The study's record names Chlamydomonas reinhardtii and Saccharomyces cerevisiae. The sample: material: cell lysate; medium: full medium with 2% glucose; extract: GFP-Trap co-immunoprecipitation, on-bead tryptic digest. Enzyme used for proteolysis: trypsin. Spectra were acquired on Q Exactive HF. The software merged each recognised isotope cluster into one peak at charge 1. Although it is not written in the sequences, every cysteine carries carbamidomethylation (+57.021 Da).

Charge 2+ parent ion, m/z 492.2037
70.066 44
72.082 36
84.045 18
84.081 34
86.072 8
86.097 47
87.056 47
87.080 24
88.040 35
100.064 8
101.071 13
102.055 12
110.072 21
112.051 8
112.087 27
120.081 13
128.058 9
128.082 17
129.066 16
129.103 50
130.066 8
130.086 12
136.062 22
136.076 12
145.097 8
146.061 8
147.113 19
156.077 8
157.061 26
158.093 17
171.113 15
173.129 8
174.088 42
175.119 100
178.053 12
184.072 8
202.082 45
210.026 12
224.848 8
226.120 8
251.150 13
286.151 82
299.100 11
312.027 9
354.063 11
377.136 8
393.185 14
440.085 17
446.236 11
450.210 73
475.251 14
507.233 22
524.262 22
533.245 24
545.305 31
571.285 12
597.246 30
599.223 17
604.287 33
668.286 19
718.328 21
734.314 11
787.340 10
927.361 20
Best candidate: NSNAM(ox)GW(diox)R
Reliability: good, 90%
Close rivals: none
Molecular formula: C38H58N14O15S
Cleavages seen: 6 of 7
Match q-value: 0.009
Protein: Long-chain-fatty-acid--CoA ligase 1 (FAA1, P30624)
Residues the ladder does not order: N1-S2
Fragment assignments:
87.056	a1
112.087	R-NH3 immonium
158.093	y1-NH3
174.088	a2
175.119	y1
184.072	b2-H2O
202.082	b2
299.100	b3-NH3
393.185	y2
450.210	y3
533.245	y4-CH4SO
597.246	y4
604.287	y5-CH4SO
668.286	y5
718.328	y6-CH4SO